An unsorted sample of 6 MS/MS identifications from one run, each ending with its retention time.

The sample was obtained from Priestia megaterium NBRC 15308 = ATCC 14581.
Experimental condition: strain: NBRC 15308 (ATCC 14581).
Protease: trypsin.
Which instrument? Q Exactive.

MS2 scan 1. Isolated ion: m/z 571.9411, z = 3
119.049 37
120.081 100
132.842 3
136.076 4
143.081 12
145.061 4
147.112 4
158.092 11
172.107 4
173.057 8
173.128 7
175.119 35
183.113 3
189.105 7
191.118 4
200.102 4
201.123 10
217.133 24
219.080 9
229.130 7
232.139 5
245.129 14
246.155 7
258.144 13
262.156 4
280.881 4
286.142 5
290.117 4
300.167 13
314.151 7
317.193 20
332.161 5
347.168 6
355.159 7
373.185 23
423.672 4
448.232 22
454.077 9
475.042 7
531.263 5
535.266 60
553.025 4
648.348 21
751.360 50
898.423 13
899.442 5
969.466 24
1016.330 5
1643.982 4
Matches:
1. DGISPFQAFCISMAAR [99%]
Peak annotations: 175.12 [y1] | 246.16 [y2] | 317.19 [y3] | 448.23 [y4] | 535.27 [y5] | 648.35 [y6] | 751.36 [y7] | 898.42 [y8] | 969.47 [y9] | 173.06 [b2] | 286.14 [b3] | 158.09 [y1-NH3] | 229.13 [y2-NH3] | 300.17 [y3-NH3] | 355.16 [b4-H2O] | 145.06 [a2] | 258.14 [a3] | 143.08 [int. AA] | 172.11 [int. QA-CO] | 173.13 [int. IS-CO] | 183.11 [int. IS-H2O] | 200.10 [int. QA] | 201.12 [int. IS] | 217.13 [int. PF-CO] | 219.08 [int. SM] | 245.13 [int. PF] | 290.12 [int. SMA] | 314.15 [int. SPF-H2O] | 332.16 [int. SPF] | 373.19 [int. PFQ] | 120.08 [F immonium]
tR = 106.1 min

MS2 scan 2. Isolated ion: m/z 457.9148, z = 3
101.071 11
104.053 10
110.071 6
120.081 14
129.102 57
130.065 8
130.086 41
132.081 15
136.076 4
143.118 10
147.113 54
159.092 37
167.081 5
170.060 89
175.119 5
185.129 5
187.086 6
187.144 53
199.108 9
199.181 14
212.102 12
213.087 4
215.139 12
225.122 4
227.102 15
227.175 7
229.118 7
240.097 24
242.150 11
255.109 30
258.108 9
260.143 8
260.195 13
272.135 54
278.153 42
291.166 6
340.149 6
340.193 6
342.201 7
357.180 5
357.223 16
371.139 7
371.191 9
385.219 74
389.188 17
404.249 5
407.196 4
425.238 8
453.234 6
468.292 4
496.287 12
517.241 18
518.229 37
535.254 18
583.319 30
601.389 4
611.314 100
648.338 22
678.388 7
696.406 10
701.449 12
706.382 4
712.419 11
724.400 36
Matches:
1. DRIPELIQEMK [99%]
Peak annotations: 147.11 [y1] | 278.15 [y2] | 407.20 [y3] | 535.25 [y4] | 648.34 [y5] | 272.14 [b2] | 385.22 [b3] | 611.31 [b5] | 724.40 [b6] | 129.10 [y1-H2O] | 130.09 [y1-NH3] | 260.14 [y2-H2O] | 389.19 [y3-H2O] | 517.24 [y4-H2O] | 518.23 [y4-NH3] | 255.11 [b2-NH3] | 706.38 [b6-H2O] | 357.22 [a3] | 583.32 [a5] | 696.41 [a6] | 199.11 [int. PE-CO] | 199.18 [int. LI-CO] | 227.10 [int. PE] | 227.18 [int. LI] | 240.10 [int. QE-H2O] | 242.15 [int. IQ] | 258.11 [int. QE] | 371.19 [int. IQE] | 496.29 [int. RIPE] | 101.07 [Q immonium] | 104.05 [M immonium]
tR = 62.9 min

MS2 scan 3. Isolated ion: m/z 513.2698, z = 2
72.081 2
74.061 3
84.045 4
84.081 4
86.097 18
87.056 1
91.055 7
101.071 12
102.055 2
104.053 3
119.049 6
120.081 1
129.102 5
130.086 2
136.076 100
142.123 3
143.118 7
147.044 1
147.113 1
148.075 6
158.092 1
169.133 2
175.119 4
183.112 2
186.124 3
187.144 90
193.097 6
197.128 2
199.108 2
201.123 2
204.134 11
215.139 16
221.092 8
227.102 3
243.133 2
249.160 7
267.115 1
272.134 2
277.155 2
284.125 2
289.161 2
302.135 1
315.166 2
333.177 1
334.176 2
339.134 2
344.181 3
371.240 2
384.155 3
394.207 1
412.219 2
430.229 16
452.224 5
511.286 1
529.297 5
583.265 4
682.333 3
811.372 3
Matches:
1. YGYIVPEGK [99%]
Peak annotations: 147.11 [y1] | 204.13 [y2] | 333.18 [y3] | 430.23 [y4] | 529.30 [y5] | 221.09 [b2] | 384.16 [b3] | 129.10 [y1-H2O] | 130.09 [y1-NH3] | 186.12 [y2-H2O] | 315.17 [y3-H2O] | 412.22 [y4-H2O] | 511.29 [y5-H2O] | 193.10 [a2] | 169.13 [int. VP-CO] | 197.13 [int. VP] | 199.11 [int. PE-CO] | 227.10 [int. PE] | 249.16 [int. YI-CO] | 277.16 [int. YI] | 284.13 [int. PEG] | 334.18 [int. GYI] | 72.08 [V immonium] | 84.05 [E-H2O immonium] | 84.08 [K-NH3 immonium] | 86.10 [L/I immonium] | 102.06 [E immonium] | 136.08 [Y immonium]
Likely also present: TLEVMYNR/2 at m/z 513.26, with 175.12 [y1] | 215.14 [b2] | 289.16 [y2] | 344.18 [b3] | 452.22 [y3] | 583.27 [y4] | 682.33 [y5] | 811.37 [y6]
tR = 35.7 min

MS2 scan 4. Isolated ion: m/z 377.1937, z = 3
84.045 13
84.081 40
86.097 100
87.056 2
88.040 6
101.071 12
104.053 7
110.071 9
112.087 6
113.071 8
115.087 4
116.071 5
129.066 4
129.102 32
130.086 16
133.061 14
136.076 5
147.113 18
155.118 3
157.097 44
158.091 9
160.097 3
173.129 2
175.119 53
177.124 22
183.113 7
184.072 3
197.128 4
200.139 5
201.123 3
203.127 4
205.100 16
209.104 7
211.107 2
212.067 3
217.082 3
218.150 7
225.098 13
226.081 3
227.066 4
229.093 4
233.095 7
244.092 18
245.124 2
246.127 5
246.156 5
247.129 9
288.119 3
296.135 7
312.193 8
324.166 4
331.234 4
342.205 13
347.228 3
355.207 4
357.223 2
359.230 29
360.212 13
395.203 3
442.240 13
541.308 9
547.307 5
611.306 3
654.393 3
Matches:
1. TMDQIVSHAK [99%]
Peak annotations: 147.11 [y1] | 218.15 [y2] | 355.21 [y3] | 442.24 [y4] | 541.31 [y5] | 654.39 [y6] | 233.10 [b2] | 129.10 [y1-H2O] | 130.09 [y1-NH3] | 200.14 [y2-H2O] | 201.12 [y2-NH3] | 205.10 [a2] | 296.14 [int. SHA] | 324.17 [int. VSH] | 395.20 [int. VSHA] | 84.05 [Q-NH3 immonium] | 84.08 [K-NH3 immonium] | 86.10 [L/I immonium] | 88.04 [D immonium] | 101.07 [Q immonium] | 104.05 [M immonium] | 110.07 [H immonium]
tR = 20.1 min

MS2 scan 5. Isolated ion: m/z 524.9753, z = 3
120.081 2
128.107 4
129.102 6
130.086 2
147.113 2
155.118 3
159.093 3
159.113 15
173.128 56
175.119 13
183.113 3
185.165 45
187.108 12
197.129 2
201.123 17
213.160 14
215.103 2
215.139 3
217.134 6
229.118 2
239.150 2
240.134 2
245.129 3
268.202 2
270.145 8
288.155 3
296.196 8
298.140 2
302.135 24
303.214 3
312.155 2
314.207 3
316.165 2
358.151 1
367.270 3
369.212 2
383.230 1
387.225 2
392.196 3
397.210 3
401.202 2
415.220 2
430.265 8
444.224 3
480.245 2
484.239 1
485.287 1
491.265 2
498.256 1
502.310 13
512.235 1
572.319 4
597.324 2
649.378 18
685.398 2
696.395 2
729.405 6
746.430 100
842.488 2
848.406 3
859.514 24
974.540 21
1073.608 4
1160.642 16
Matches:
1. VLTVSVDLPFAQKR [99%]
Peak annotations: 175.12 [y1] | 303.21 [y2] | 502.31 [y4] | 649.38 [y5] | 746.43 [y6] | 859.51 [y7] | 430.27 [y7(2+)] | 974.54 [y8] | 1073.61 [y9] | 1160.64 [y10] | 213.16 [b2] | 314.21 [b3] | 485.29 [y4-NH3] | 729.41 [y6-NH3] | 842.49 [y7-NH3] | 296.20 [b3-H2O] | 696.40 [b7-H2O] | 185.17 [a2] | 159.11 [int. VS-CO] | 173.13 [int. TV-CO] | 183.11 [int. TV-H2O] | 187.11 [int. VS] | 197.13 [int. LT-H2O] | 201.12 [int. TV] | 215.10 [int. VD] | 215.14 [int. LT] | 217.13 [int. PF-CO] | 229.12 [int. DL] | 245.13 [int. PF] | 270.15 [int. TVS-H2O] | 288.16 [int. TVS] | 302.14 [int. SVD] | 316.17 [int. PFA] | 387.23 [int. TVSV] | 401.20 [int. VSVD] | 415.22 [int. SVDL] | 444.22 [int. PFAQ] | 572.32 [int. PFAQK] | 120.08 [F immonium]
tR = 75.7 min

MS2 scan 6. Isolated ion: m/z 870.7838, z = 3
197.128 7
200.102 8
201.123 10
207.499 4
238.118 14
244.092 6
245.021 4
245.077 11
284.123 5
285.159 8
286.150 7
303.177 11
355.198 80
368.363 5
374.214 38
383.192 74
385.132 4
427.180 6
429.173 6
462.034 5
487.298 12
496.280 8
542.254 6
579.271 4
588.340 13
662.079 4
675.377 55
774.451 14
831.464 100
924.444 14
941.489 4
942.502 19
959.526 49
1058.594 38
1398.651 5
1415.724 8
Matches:
1. [Gln->pyro-Glu]-QTAVIDQNAASLDEIVQGVSTIAQR [99%]
Peak annotations: 303.18 [y2] | 374.21 [y3] | 487.30 [y4] | 588.34 [y5] | 675.38 [y6] | 774.45 [y7] | 831.46 [y8] | 959.53 [y9] | 1058.59 [y10] | 284.12 [b3] | 383.19 [b4] | 496.28 [b5] | 924.44 [b9] | 286.15 [y2-NH3] | 942.50 [y9-NH3] | 355.20 [a4] | 200.10 [int. AQ] | 201.12 [int. SL] | 244.09 [int. DQ] | 245.08 [int. DE] | 429.17 [int. DQNA]
tR = 109.6 min